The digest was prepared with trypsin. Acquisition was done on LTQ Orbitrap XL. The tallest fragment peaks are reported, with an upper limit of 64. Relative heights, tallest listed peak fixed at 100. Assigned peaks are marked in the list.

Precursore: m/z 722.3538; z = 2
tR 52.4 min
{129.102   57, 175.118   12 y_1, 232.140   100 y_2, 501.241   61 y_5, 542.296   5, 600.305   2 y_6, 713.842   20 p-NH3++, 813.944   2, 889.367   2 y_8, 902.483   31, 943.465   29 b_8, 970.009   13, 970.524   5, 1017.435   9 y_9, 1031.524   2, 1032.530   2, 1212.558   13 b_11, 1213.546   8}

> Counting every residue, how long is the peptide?
13 residues.

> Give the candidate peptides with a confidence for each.
KGQLQC(+57.02)EVPGN(+0.98)GR
Probability correct: 99%

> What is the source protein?
Enzyme (PP_4315, Q88EY5), residues 233 to 245.

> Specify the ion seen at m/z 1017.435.
The peak at m/z 1017.435 is the ion y_9, which here means the last 9 residues (QCEVPGNGR), charge 1+.